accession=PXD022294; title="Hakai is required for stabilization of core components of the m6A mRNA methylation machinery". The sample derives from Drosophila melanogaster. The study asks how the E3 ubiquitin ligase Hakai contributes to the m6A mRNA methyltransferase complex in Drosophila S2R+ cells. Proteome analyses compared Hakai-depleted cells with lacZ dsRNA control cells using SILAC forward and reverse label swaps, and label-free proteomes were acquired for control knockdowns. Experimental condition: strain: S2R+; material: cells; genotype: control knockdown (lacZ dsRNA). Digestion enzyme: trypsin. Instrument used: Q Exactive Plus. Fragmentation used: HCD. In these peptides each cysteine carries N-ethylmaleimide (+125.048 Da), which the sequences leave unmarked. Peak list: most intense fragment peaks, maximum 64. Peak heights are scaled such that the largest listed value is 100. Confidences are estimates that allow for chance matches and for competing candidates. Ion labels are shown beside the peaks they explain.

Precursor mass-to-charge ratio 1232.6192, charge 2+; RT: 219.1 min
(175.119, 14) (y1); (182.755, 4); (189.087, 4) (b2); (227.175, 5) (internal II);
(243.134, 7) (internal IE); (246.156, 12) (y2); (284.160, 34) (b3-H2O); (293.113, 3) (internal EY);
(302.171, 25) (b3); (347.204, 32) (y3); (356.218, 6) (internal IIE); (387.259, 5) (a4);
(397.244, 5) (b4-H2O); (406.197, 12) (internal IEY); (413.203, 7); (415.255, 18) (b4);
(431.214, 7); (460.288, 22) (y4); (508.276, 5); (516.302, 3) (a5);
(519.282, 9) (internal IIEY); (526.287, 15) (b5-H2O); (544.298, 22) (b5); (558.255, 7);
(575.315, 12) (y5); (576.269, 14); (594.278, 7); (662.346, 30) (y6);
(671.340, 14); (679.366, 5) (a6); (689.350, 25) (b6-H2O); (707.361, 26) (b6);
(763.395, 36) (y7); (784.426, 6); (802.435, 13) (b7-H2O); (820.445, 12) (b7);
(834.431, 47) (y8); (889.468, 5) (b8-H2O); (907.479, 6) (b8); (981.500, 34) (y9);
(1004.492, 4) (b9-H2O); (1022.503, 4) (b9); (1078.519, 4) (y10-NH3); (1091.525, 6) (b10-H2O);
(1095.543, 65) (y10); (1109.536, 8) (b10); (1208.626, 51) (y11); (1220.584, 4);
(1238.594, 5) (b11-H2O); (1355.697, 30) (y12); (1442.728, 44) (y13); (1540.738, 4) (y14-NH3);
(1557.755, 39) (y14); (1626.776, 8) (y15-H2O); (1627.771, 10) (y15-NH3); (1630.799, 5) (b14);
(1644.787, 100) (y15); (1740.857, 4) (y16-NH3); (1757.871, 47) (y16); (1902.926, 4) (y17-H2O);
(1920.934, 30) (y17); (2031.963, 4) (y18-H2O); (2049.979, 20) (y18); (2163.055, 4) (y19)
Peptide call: STIIEYLSDSFLNFATSDITAR (firm, 99%)
Modifications: none | Chemical formula: C110H170N26O38 | Monoisotopic mass: 2463.2169 Da | Precursor error: +2.8 ppm | Bond coverage: 20 of 21 | Taxon: Drosophila melanogaster | Measured neutral mass: 2463.224 Da | Residues the ladder does not order: S1-T2